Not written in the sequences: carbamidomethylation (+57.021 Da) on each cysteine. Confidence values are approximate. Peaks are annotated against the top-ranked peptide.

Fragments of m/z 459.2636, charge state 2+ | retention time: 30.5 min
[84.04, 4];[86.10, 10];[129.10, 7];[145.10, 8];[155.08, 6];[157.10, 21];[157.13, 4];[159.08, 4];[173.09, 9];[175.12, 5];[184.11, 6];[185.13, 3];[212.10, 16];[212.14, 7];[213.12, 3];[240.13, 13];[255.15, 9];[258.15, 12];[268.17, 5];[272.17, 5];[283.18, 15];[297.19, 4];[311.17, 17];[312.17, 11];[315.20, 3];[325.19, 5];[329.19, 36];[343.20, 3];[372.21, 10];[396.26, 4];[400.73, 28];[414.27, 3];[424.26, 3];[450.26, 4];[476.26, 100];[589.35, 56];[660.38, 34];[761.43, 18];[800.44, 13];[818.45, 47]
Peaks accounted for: 175.12 y1+, 272.17 y2+, 329.19 y3+, 476.26 y4+, 589.35 y5+, 660.38 y6+, 761.43 y7+, 818.45 y8+, 157.10 b2+, 258.15 b3+, 255.15 y2-NH3+, 312.17 y3-NH3+, 372.21 y7-H2O++, 800.44 y8-H2O+, 400.73 y8-H2O++, 240.13 b3-H2O+, 311.17 b4-H2O+, 424.26 b5-H2O+, 129.10 a2+, 450.26 precursor-H2O++, 145.10 internal TA-CO, 155.08 internal GP, 157.13 internal AI-CO, 159.08 internal GT, 173.09 internal TA, 185.13 internal AI, 343.20 internal GTAI, 86.10 imm(L/I)
What it could be:
1. VGTAIFGPR, 0.99
PTMs: none
Monoisotopic mass: 916.5131 Da
Precursor error: -0.4 ppm
Share of listed intensity explained: 87%
Cleavages seen: 8 of 8
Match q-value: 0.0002
Measured neutral mass: 916.513 Da
Order not fixed by the main ion series: none

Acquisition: The sample originates from Prevotella intermedia ATCC 25611 = DSM 20706. Proteins were proteolysed with trypsin. The mass spectrometer used was Orbitrap Fusion Lumos, with HCD as the fragmentation method.